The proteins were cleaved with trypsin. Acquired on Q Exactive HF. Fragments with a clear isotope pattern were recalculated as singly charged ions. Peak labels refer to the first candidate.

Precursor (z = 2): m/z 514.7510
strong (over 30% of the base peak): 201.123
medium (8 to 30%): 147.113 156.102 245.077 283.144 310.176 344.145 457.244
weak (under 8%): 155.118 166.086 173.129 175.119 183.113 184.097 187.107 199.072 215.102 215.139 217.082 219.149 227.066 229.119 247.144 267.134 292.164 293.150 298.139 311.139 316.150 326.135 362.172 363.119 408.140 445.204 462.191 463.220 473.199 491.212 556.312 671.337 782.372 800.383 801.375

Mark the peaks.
[(147.113, "y(1) +K"), (310.176, "y(2) +Y"), (457.244, "y(3) +F"), (556.312, "y(4) +V"), (671.337, "y(5) +D"), (800.383, "y(6) +E"), (229.119, "b(2) +DI"), (292.164, "y(2)-H2O"), (293.150, "y(2)-NH3"), (782.372, "y(6)-H2O"), (201.123, "a(2)"), (187.107, "DV-CO internal"), (215.102, "DV internal"), (217.082, "ED-CO internal"), (219.149, "VF-CO internal"), (227.066, "ED-H2O internal"), (245.077, "ED internal"), (247.144, "VF internal"), (283.144, "FY-CO internal"), (311.139, "FY internal"), (326.135, "EDV-H2O internal"), (344.145, "EDV internal"), (362.172, "DVF internal"), (491.212, "EDVF internal")]

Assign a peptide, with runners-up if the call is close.
DIEDVFYK 0.99

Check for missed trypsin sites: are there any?
None present.